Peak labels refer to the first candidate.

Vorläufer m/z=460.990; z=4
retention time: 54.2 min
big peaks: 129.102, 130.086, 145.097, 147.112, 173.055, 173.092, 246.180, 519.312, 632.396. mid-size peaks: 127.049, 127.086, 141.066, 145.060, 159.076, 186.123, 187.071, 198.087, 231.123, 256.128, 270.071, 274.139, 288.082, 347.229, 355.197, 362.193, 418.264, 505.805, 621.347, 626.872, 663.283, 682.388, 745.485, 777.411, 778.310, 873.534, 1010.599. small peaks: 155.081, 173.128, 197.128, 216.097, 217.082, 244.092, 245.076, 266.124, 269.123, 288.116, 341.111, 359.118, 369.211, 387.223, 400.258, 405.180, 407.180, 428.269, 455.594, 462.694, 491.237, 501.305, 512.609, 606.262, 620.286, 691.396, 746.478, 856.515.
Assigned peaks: 147.112 (y1 +K) | 246.180 (y2 +V) | 347.229 (y3 +T) | 418.264 (y4 +A) | 519.312 (y5 +T) | 632.396 (y6 +I) | 745.485 (y7 +L) | 873.534 (y8 +Q) | 1010.599 (y9 +H) | 505.805 (y9 2+) | 626.872 (y12 2+ +GGK) | 691.396 (y13 2+ +E) | 777.411 (y15 2+ +GD) | 173.092 (b2 +TA) | 288.116 (b3 +D) | 129.102 (y1-H2O) | 130.086 (y1-NH3) | 400.258 (y4-H2O) | 501.305 (y5-H2O) | 856.515 (y8-NH3) | 428.269 (y8-H2O 2+) | 682.388 (y13-H2O 2+) | 155.081 (b2-H2O) | 145.097 (a2) | 145.060 (DG-CO internal) | 159.076 (AD-CO internal) | 173.055 (DG internal) | 186.123 (GK internal) | 187.071 (AD internal) | 217.082 (DE-CO internal) | 244.092 (ADG internal) | 245.076 (DE internal) | 256.128 (TAT-H2O internal) | 266.124 (HQ internal) | 274.139 (TAT internal) | 288.082 (DGD internal) | 359.118 (ADGD internal) | 387.223 (ITAT internal)
Assignment: TADGDEGGKHQLITATVK
Reliability: very high
Elemental formula: C77H129N23O29
Share of listed intensity explained: 80%
Backbone bonds with an ion: 13 of 17
Observed mass: 1839.931 Da
Order taken from the database: T1-A2, G4-D5, G7-K9

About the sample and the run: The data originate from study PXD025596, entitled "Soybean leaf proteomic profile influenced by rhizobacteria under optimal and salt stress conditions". The sample material stems from Glycine max. Soybean seeds were inoculated with the rhizobacteria Rhizobium sp. SL42, Hydrogenophaga sp. SL48, or both, with or without Bradyrhizobium japonicum, and grown under optimal or 150 mM NaCl conditions. Leaf proteomes were compared between inoculated and control plants to study growth promotion and salt stress responses. The sample: material: leaf; setting: growth chamber, vermiculite; time: 28 days after planting. The peptides come from proteins digested with trypsin. Recorded on Q Exactive HF.